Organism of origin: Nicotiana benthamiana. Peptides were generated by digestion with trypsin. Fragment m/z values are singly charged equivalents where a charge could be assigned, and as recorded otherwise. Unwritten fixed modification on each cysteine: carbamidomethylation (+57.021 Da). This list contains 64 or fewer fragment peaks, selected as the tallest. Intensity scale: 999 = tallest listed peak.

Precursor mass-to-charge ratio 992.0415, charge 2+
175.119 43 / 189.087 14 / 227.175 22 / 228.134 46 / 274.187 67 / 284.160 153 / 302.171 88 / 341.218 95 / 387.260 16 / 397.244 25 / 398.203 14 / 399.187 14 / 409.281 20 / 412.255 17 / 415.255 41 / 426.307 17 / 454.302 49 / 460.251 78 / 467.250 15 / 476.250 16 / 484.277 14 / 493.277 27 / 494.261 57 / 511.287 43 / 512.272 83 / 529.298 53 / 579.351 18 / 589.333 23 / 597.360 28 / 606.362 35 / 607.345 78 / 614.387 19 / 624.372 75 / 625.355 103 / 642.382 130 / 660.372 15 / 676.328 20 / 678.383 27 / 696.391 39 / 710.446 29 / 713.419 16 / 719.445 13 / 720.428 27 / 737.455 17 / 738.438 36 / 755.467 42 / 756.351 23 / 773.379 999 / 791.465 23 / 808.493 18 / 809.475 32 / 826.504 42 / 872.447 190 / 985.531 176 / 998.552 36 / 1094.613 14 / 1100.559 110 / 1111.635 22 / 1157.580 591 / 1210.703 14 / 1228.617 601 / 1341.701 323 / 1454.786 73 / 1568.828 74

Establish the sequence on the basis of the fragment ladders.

Precursor m/z 992.0415 at 2+ works out to 1982.068 Da neutral mass.

y series, read from the C-terminus, starting from water plus a proton (19.018):
y1 175.119: +156.101 = R
y2 274.187: +99.068 = V
y(n) 460.251: +186.064 = a gap that could be W, or A + D, or E + G
y(n) 676.328: +216.077 = a gap that could be D + T, or E + S
y(n) 773.379: +97.051 = P
y(n) 872.447: +99.068 = V
y(n) 985.531: +113.084 = L/I
y(n) 1100.559: +115.028 = D
y(n) 1157.580: +57.021 = G
y(n) 1228.617: +71.037 = A
y(n) 1341.701: +113.084 = L/I
y(n) 1454.786: +113.085 = L/I
y(n) 1568.828: +114.042 = N
From the last y ion to the intact peptide (MH+): 414.25 = an unread stretch

Starting from a proton (1.007), the b series reads from the N-terminus:
b2 189.087: +188.080 = a gap that could be G + M, or S + T
b3 302.171: +113.084 = L/I
b4 415.255: +113.084 = L/I
b5 529.298: +114.043 = N
b6 642.382: +113.084 = L/I
b7 755.467: +113.085 = L/I
b8 826.504: +71.037 = A
b10 998.552: +172.048 = a gap that could be D + G
b11 1111.635: +113.083 = L/I
b12 1210.703: +99.068 = V

From these steps alone: [188.080 Da]LLNLLAGDLVP[216.077 Da][186.064 Da]VR. L is written for L/I.

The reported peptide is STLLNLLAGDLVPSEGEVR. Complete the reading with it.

188.080 = ST (calculated 188.080)
216.077 = SE (calculated 216.075)
186.064 = GE (calculated 186.064)
The peptide's calculated mass is 1982.068 Da.

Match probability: 0.99
Explained peaks: {"175.119": "y1", "274.187": "y2", "460.251": "y4", "676.328": "y6", "773.379": "y7", "872.447": "y8", "985.531": "y9", "1100.559": "y10", "1157.580": "y11", "1228.617": "y12", "1341.701": "y13", "1454.786": "y14", "1568.828": "y15", "189.087": "b2", "302.171": "b3", "415.255": "b4", "529.298": "b5", "642.382": "b6", "755.467": "b7", "826.504": "b8", "998.552": "b10", "1111.635": "b11", "1210.703": "b12", "756.351": "y7-NH3", "284.160": "b3-H2O", "397.244": "b4-H2O", "511.287": "b5-H2O", "512.272": "b5-NH3", "624.372": "b6-H2O", "625.355": "b6-NH3", "737.455": "b7-H2O", "738.438": "b7-NH3", "808.493": "b8-H2O", "809.475": "b8-NH3", "1094.613": "b11-NH3", "387.260": "a4", "614.387": "a6", "227.175": "internal LL", "228.134": "internal LN", "341.218": "internal LLN", "412.255": "internal NLLA", "454.302": "internal LLNL"}